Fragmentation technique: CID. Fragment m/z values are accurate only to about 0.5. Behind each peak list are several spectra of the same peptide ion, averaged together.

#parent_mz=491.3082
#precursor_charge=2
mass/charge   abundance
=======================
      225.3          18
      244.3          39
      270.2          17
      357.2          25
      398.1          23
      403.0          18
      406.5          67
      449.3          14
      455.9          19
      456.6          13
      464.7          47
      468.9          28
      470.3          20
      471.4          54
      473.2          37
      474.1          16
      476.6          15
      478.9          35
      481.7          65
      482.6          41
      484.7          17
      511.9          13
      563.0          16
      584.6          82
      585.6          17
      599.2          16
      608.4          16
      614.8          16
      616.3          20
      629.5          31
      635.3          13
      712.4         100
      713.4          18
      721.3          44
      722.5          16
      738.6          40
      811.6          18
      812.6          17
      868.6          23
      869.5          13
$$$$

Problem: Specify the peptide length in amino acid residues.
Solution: The peptide is 9 residues long.

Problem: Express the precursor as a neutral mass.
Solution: Evaluating 2 × (m/z − 1.00728) gives 980.602 Da.

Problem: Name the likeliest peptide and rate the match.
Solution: LGVQLNLPK
Assignment confidence: near certain, 99%

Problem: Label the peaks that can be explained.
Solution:
244.3 → y_2
270.2 → b_3
357.2 → y_3
406.5 → y_7^2
471.4 → y_4
584.6 → y_5
585.6 → y_5 M+1
608.4 → b_6-NH3
712.4 → y_6
713.4 → y_6 M+1
738.6 → b_7
811.6 → y_7
868.6 → y_8
869.5 → y_8 M+1

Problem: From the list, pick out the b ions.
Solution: b3 and b7.